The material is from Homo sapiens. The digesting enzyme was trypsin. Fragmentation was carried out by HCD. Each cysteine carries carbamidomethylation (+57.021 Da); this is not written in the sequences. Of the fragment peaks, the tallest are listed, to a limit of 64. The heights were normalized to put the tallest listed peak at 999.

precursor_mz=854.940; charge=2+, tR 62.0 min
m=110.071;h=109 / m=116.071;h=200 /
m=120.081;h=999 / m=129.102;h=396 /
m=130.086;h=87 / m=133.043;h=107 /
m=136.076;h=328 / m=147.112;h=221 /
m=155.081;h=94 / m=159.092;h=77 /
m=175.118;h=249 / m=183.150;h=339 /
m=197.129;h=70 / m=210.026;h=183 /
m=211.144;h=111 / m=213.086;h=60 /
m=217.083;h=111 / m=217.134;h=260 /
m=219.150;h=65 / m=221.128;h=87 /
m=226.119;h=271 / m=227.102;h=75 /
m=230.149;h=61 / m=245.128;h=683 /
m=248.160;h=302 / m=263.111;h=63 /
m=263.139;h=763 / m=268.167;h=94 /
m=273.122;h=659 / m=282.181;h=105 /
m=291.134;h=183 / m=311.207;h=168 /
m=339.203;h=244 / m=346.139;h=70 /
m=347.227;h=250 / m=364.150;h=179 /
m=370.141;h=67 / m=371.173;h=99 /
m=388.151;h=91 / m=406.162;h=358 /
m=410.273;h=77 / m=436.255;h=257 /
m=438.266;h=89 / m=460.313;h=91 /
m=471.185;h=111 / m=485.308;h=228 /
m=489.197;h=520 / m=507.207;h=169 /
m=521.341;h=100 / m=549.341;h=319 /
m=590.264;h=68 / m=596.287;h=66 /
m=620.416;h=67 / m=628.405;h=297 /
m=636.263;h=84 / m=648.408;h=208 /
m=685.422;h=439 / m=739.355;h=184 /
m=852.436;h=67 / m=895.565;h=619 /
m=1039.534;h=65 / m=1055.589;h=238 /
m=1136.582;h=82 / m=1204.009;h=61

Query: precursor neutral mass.
Result 1707.865 Da; calc: (m/z − 1.00728) × 2.

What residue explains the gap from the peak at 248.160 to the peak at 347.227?
The difference is 99.067, which corresponds to valine (V), residue mass 99.068.

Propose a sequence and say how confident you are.
[Acetyl]-TFDTFCPLGPALVTK, 90%

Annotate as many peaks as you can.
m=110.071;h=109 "unassigned" / m=116.071;h=200 "a1" /
m=120.081;h=999 "imm F" / m=129.102;h=396 "y1-H2O" /
m=130.086;h=87 "y1-NH3" / m=133.043;h=107 "imm C(cam)" /
m=136.076;h=328 "unassigned" / m=147.112;h=221 "y1" /
m=155.081;h=94 "int GP" / m=159.092;h=77 "unassigned" /
m=175.118;h=249 "unassigned" / m=183.150;h=339 "int PL-CO" /
m=197.129;h=70 "unassigned" / m=210.026;h=183 "unassigned" /
m=211.144;h=111 "int PL" / m=213.086;h=60 "unassigned" /
m=217.083;h=111 "int DT" / m=217.134;h=260 "unassigned" /
m=219.150;h=65 "unassigned" / m=221.128;h=87 "unassigned" /
m=226.119;h=271 "int GPA" / m=227.102;h=75 "unassigned" /
m=230.149;h=61 "y2-H2O" / m=245.128;h=683 "unassigned" /
m=248.160;h=302 "y2" / m=263.111;h=63 "unassigned" /
m=263.139;h=763 "a2" / m=268.167;h=94 "int PLG" /
m=273.122;h=659 "b2-H2O" / m=282.181;h=105 "int PAL" /
m=291.134;h=183 "b2" / m=311.207;h=168 "unassigned" /
m=339.203;h=244 "int LGPA" / m=346.139;h=70 "int FDT-H2O" /
m=347.227;h=250 "y3" / m=364.150;h=179 "int FDT" /
m=370.141;h=67 "unassigned" / m=371.173;h=99 "int CPL" /
m=388.151;h=91 "b3-H2O" / m=406.162;h=358 "b3" /
m=410.273;h=77 "unassigned" / m=436.255;h=257 "int PLGPA" /
m=438.266;h=89 "unassigned" / m=460.313;h=91 "y4" /
m=471.185;h=111 "unassigned" / m=485.308;h=228 "unassigned" /
m=489.197;h=520 "b4-H2O" / m=507.207;h=169 "b4" /
m=521.341;h=100 "unassigned" / m=549.341;h=319 "int PLGPAL" /
m=590.264;h=68 "unassigned" / m=596.287;h=66 "unassigned" /
m=620.416;h=67 "unassigned" / m=628.405;h=297 "y6" /
m=636.263;h=84 "b5-H2O" / m=648.408;h=208 "unassigned" /
m=685.422;h=439 "y7" / m=739.355;h=184 "unassigned" /
m=852.436;h=67 "unassigned" / m=895.565;h=619 "y9" /
m=1039.534;h=65 "unassigned" / m=1055.589;h=238 "y10" /
m=1136.582;h=82 "unassigned" / m=1204.009;h=61 "unassigned"